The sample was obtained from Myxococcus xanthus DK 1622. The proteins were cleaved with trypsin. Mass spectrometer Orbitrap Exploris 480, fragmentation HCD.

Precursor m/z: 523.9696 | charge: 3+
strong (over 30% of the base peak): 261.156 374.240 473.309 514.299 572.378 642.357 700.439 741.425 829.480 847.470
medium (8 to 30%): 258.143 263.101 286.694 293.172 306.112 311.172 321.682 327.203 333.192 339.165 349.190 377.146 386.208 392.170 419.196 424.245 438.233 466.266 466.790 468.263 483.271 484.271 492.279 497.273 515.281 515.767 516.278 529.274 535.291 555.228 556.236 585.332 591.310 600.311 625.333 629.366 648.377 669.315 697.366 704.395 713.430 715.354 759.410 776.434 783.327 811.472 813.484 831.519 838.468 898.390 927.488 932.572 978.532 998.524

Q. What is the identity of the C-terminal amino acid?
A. Lysine (K)

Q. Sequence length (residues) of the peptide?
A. The peptide has 16 residues.

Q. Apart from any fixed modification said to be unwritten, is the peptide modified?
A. None.

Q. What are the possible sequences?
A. KIASNAGVEGAVVINK [near certain, 99%]

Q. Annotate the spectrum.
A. 261.156 -> y2+, 374.240 -> y3+, 473.309 -> y4+, 572.378 -> y5+, 286.694 -> y5++, 700.439 -> y7+, 829.480 -> y8+, 514.299 -> b5+, 585.332 -> b6+, 293.172 -> b6++, 642.357 -> b7+, 321.682 -> b7++, 741.425 -> b8+, 927.488 -> b10+, 998.524 -> b11+, 811.472 -> y8-H2O+, 497.273 -> b5-NH3+, 625.333 -> b7-NH3+, 713.430 -> a8+, 327.203 -> internal VIN
Probably co-isolated: AEAQLM[Oxidation]LQK (2+, m/z 524.28): 535.291 -> y4+, 648.377 -> y5+, 776.434 -> y6+, 847.470 -> y7+